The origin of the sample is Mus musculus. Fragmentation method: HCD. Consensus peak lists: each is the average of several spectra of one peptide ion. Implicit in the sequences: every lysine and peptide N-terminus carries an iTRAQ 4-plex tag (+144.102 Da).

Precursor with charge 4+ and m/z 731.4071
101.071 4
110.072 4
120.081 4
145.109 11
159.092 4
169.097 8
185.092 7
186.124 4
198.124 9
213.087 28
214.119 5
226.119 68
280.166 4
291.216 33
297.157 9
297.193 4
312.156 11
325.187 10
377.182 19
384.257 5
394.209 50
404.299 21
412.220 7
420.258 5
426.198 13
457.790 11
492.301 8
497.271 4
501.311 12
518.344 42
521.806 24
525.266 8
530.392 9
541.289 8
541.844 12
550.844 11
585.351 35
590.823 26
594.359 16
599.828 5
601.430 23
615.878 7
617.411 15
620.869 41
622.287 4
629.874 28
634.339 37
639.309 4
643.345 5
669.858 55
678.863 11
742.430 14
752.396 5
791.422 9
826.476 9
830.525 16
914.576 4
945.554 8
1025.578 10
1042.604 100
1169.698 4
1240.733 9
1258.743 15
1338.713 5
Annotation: 291.216 y1+ +K, 404.299 y2+ +L, 518.344 y3+ +N, 617.411 y4+ +V, 830.525 y6+ +VN, 945.554 y7+ +D, 1042.604 y8+ +P, 521.806 y8++, 530.392 b2+ +IK, 601.430 b3+ +A, 599.828 b8++, 643.345 b9++ +S, 678.863 b10++ +A, 791.422 b12++ +PQ, 1025.578 y8-NH3+, 384.257 b5-H3PO4++, 914.576 b6-H3PO4+, 457.790 b6-H3PO4++, 541.289 b7-H2O++, 550.844 b8-H3PO4++, 590.823 b8-H2O++, 594.359 b9-H3PO4++, 634.339 b9-H2O++, 1258.743 b10-H3PO4+, 1338.713 b10-H2O+, 629.874 b10-H3PO4++, 669.858 b10-H2O++, 742.430 b12-H3PO4++, 169.097 AP internal, 185.092 PD-CO internal, 186.124 VN-CO internal, 198.124 PQ-CO internal, 213.087 PD internal, 214.119 VN internal, 226.119 PQ internal, 297.157 APQ internal, 312.156 PDV internal, 325.187 PQV internal, 412.220 PQVS internal, 426.198 PDVN internal, 525.266 PDVNV internal, 639.309 PDVNVN internal, 101.071 imm. Q, 120.081 imm. F, 145.109 cleaved tag
Best candidate: IKAPS[Phospho]FSVSAPQVSIPDVNVNLK
ID confidence: near certain
Next best: none found
Modified residues: phosphorylation on S5
Elemental formula: C121[13C]9H217N31[15N]3O39P
Order not fixed by the main ion series: I1-K2, P4-V8, P11-Q12, V13-I15, V18-N19